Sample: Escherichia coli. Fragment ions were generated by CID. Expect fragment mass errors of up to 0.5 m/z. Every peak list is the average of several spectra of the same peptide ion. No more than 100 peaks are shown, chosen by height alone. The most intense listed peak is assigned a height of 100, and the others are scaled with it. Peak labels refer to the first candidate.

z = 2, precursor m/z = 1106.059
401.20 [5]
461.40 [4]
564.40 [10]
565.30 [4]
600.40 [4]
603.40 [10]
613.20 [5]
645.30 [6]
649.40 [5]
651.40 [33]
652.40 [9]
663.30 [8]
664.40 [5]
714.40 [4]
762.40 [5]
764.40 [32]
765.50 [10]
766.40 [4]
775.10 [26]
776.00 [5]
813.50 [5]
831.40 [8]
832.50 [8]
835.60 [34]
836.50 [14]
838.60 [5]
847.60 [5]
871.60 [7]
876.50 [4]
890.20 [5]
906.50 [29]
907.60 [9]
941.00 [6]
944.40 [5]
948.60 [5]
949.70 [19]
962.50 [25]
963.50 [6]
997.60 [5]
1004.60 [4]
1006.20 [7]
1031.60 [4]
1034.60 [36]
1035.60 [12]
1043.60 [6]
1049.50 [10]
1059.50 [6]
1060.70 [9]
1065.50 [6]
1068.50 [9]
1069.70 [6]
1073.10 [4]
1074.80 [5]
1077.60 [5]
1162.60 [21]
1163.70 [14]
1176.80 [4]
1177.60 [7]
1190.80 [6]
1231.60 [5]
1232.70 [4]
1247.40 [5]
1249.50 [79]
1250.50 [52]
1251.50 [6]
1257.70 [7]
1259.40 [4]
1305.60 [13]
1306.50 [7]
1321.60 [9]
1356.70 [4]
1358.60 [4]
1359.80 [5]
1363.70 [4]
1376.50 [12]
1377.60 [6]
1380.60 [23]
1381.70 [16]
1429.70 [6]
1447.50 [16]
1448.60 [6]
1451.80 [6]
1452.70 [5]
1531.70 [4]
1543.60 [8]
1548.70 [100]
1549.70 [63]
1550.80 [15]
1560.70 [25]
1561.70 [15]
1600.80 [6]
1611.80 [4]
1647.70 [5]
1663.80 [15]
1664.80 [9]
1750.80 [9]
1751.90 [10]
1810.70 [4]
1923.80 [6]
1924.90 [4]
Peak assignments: 401.20 (y3), 564.40 (y4), 651.40 (y5), 764.40 (y6), 835.60 (y7), 906.50 (y8), 1034.60 (y9), 1162.60 (y10), 1249.50 (y11), 1380.60 (y12), 1451.80 (y13), 1548.70 (y14), 775.10 (y14^2+), 1663.80 (y15), 832.50 (y15^2+), 1750.80 (y16), 949.70 (y17^2+), 1006.20 (y18^2+), 663.30 (b6), 831.40 (b8), 962.50 (b9), 1049.50 (b10), 1177.60 (b11), 1305.60 (b12), 1376.50 (b13), 1447.50 (b14), 1560.70 (b15), 1647.70 (b16), 1810.70 (b17), 1923.80 (b18), 1231.60 (y11-H2O), 1363.70 (y12-NH3), 1531.70 (y14-NH3), 645.30 (b6-H2O), 813.50 (b8-H2O), 944.40 (b9-H2O), 1358.60 (b13-H2O), 1429.70 (b14-H2O), 1543.60 (b15-NH3), 565.30 (y4 isotope), 652.40 (y5 isotope), 765.50 (y6 isotope), 836.50 (y7 isotope), 907.60 (y8 isotope), 963.50 (b9 isotope), 1035.60 (y9 isotope), 1163.70 (y10 isotope), 1250.50 (y11 isotope), 1306.50 (b12 isotope), 1377.60 (b13 isotope), 1381.70 (y12 isotope), 1448.60 (b14 isotope), 1452.70 (y13 isotope), 1549.70 (y14 isotope), 1561.70 (b15 isotope), 1664.80 (y15 isotope), 1751.90 (y16 isotope), 1924.90 (b18 isotope)
Leading candidate: AEIFSDPAMSQQAALSYLLR (99%)
Modified residues: none | Share of listed intensity explained: 80% | Bond coverage: 17 of 19 | Source protein: Translocation and assembly module subunit TamB (tamB, P39321) | Position in protein: 1130-1149 | Organism: Escherichia coli | Residues whose order the peaks leave open: A1-E2, L19-R20